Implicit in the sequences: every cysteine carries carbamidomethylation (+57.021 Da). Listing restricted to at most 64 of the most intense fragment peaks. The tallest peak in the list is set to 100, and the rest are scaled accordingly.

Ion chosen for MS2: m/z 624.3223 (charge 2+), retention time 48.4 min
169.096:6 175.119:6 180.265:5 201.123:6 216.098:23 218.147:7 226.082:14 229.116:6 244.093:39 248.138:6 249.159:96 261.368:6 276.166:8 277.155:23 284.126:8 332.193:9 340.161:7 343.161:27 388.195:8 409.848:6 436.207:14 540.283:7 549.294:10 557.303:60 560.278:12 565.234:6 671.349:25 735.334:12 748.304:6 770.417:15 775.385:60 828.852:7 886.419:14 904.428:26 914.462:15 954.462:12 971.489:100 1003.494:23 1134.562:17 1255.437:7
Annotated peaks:
  218.147 y2 +AK
  332.193 y3 +N
  557.303 y5 +PQ
  671.349 y6 +N
  770.417 y7 +V
  914.462 y9 +GS
  971.489 y10 +G
  1134.562 y11 +Y
  277.155 b2 +LY
  201.123 y2-NH3
  540.283 y5-NH3
  954.462 y10-NH3
  249.159 a2
  340.161 internal-NPQ
Putative IDs: {"LYGGSVNPQNAK": "near certain, 99%"}
Calculated mass: 1246.6306 Da | Precursor mass error: -0.4 ppm | Explained intensity: 52% | Protein match: Triosephosphate isomerase (tpiA, O66686) | Neutral mass: 1246.630 Da | Cleavage: one end was not made by the enzyme | Order not shown by the fragments: G4-S5, P8-Q9, A11-K12

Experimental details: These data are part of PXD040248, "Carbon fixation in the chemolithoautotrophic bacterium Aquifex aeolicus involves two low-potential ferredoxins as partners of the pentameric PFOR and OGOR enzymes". Sample origin: Aquifex aeolicus. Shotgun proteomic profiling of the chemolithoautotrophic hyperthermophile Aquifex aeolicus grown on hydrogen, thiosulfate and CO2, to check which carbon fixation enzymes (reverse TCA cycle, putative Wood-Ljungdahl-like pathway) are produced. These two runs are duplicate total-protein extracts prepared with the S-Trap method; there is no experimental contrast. Sample details: strain: VF5; material: cells; medium: SME mineral medium with thiosulfate under H2/CO2; time: late exponential phase; extract: total protein extract (5% SDS), S-Trap digestion. Protein digestion was performed with trypsin. Data were collected with HCD fragmentation on Q Exactive.